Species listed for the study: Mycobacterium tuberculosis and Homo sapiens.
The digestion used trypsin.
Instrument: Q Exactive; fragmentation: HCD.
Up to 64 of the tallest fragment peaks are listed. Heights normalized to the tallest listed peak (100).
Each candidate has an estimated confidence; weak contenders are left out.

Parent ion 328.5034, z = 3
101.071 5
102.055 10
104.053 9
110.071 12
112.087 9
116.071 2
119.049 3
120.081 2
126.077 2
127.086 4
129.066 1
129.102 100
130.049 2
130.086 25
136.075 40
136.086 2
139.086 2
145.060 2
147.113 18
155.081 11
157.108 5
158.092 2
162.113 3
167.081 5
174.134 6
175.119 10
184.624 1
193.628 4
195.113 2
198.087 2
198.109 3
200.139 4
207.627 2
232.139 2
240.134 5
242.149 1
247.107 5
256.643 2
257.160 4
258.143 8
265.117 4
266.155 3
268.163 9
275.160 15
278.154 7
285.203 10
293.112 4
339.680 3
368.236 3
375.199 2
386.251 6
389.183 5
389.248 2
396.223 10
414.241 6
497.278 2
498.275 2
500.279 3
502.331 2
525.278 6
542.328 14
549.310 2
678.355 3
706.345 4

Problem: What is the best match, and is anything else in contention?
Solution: RKEYEMK (strong, 90%)

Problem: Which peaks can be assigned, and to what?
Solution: imm E = 102.055; imm M = 104.053; imm R-NH3 = 112.087; y1-H2O = 129.102; y1-NH3 = 130.086; imm Y = 136.075; y1 = 147.113; b3^2+ = 207.627; y2 = 278.154; b2 = 285.203; a3 = 386.251; y3-H2O = 389.183; b3 = 414.241; a5 = 678.355; b5 = 706.345

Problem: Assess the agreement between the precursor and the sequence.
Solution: Calc. m/z 328.5041, error -2.3 ppm.

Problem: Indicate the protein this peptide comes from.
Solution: Alpha-2-macroglobulin (A2M, P01023, Homo sapiens), residues 313 to 319 (not unique: other genes encoding it, 1).

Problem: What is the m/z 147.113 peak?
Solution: m/z 147.113, ion y1, the last residue (K), charge 1+.

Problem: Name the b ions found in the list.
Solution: b2, b3 and b5.